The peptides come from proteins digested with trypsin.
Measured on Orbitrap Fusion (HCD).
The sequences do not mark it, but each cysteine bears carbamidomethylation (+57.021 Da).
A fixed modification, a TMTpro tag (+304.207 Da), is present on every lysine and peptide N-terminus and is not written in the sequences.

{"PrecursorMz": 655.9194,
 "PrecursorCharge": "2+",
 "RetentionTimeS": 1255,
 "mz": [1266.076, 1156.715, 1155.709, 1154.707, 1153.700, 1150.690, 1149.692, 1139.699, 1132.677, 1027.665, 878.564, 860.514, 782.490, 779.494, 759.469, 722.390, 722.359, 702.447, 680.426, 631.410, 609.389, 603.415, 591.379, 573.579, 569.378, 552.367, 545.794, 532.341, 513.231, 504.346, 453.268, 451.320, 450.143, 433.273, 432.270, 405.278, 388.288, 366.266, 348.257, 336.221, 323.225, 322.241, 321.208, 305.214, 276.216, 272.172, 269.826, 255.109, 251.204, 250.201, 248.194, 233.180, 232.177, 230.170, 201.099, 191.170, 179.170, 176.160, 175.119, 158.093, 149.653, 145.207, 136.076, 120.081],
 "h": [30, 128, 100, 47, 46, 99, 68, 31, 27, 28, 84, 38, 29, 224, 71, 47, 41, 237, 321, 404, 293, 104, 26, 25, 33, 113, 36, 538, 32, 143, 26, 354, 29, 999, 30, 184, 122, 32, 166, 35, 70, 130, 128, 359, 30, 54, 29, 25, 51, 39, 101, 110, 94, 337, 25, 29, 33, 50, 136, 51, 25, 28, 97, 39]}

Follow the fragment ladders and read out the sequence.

The precursor's neutral mass is 1309.824 Da, given m/z 655.9194 and charge 2+.

From the C-terminus, the y series, with water plus one proton (19.018) as its origin:
y1 451.320: +432.302 = K(+304.21)
y2 552.367: +101.047 = T
y3 609.389: +57.022 = G
y4 680.426: +71.037 = A
y5 779.494: +99.068 = V
y6 878.564: +99.070 = V
Remaining mass between the last y ion and MH+: 432.27 = Q with the terminal +304.21

Stepping through the b ions from the N-terminus, beginning from a proton (1.007):
b1 433.273: +432.266 = Q with the terminal +304.21
b2 532.341: +99.068 = V
b3 631.410: +99.069 = V
b4 702.447: +71.037 = A
b5 759.469: +57.022 = G
b6 860.514: +101.045 = T
The last b ion falls 432.31 short of MH+ minus water, which corresponds to K(+304.21)

Spectrum assigned to QVVAGTK (calc. 1309.821 Da).

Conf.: very high, 99%
Peak assignments:
305.214,tag ion
405.278,a1
433.273,b1
451.320,y1
504.346,a2
532.341,b2
552.367,y2
591.379,y3-H2O
603.415,a3
609.389,y3
631.410,b3
680.426,y4
702.447,b4
759.469,b5
779.494,y5
860.514,b6
878.564,y6